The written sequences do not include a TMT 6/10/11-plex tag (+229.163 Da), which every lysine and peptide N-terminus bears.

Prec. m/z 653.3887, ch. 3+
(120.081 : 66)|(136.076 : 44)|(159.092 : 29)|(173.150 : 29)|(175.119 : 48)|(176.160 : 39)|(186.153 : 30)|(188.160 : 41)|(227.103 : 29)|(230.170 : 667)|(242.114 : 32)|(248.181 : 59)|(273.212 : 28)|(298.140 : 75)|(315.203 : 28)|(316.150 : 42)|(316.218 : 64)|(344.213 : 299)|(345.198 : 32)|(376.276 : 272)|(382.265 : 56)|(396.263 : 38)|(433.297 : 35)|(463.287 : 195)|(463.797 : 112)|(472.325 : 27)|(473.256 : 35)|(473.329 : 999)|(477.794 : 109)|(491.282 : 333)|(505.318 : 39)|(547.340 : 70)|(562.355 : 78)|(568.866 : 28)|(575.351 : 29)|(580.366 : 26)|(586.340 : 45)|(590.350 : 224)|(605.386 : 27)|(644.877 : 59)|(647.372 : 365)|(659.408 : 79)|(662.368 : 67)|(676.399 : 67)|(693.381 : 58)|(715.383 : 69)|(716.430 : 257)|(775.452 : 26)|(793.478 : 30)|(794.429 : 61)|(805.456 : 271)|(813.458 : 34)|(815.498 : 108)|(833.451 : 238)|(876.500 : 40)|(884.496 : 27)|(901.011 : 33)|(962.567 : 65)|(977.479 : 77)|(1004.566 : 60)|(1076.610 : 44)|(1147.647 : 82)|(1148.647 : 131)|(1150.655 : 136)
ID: GKFYPLTGMEK
Certainty: probable, 90%
Backbone bonds with an ion: 6 of 10; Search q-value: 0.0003; Protein's organism: Drosophila melanogaster; Order not fixed by the main ion series: G1-F3, P5-L6, G8-M9
Identified fragments: {"immonium F": 120.081, "immonium Y": 136.076, "tag ion": 230.170, "y1": 376.276, "b3++": 396.263, "b4++": 477.794, "y2": 505.318, "y4": 693.381, "y5": 794.429, "y7": 1004.566}

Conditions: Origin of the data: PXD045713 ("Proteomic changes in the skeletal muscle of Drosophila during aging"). Material from Drosophila melanogaster was analysed. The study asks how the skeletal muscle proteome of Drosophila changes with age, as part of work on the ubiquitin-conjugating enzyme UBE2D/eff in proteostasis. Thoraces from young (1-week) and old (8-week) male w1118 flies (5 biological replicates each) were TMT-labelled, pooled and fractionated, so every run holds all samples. Conditions of this sample: run type: fraction series; strain: w1118; material: thorax (skeletal muscle), male; mixed conditions: age 1 week and 8 weeks; fraction: 14. Enzymatic digestion was performed using trypsin. Setup: Orbitrap Fusion, HCD.